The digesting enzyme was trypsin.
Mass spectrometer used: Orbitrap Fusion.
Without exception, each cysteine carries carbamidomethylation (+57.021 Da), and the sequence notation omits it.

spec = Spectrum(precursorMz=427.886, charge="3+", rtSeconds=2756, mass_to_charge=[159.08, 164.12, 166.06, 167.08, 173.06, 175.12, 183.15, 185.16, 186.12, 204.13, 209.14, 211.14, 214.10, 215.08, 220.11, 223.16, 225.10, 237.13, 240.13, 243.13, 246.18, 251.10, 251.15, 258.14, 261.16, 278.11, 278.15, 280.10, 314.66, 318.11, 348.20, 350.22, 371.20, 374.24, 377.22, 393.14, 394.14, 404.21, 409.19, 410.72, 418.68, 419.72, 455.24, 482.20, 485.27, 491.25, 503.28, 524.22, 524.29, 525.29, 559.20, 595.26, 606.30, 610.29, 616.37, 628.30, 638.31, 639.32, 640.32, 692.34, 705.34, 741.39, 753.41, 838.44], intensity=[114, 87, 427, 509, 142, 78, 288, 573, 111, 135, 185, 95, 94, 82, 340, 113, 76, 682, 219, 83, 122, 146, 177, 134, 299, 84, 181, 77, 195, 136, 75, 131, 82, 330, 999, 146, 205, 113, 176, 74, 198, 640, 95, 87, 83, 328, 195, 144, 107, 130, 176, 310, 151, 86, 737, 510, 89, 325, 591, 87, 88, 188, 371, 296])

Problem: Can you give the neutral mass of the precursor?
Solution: M = (m/z − 1.00728) × 3 = 1280.636 Da.

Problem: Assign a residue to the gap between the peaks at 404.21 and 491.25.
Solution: It works out to 87.04, which fits serine (S) (residue mass 87.03).

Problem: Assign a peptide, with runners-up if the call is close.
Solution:
* DGLSAPLHSGAEK (very strong, 99%)

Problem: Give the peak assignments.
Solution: 173.06 b2; 258.14 a3; 314.66 y6^2+; 348.20 internal PLH; 371.20 y7^2+; 404.21 y4; 410.72 y8-H2O^2+; 419.72 y8^2+; 455.24 y9^2+; 491.25 y5; 610.29 y6-H2O; 628.30 y6; 741.39 y7; 838.44 y8

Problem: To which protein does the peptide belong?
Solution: TRAP transporter solute receptor, TAXI family (SPO2187, Q5LRE3, Ruegeria pomeroyi), residues 312 to 324.

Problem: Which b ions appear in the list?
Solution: b2.

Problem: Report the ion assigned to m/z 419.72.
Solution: m/z 419.72 is due to y8^2+, that is, the last 8 residues (PLHSGAEK), charge 2+.

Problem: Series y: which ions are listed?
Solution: y4, y5, y6, y7, y8 and y9.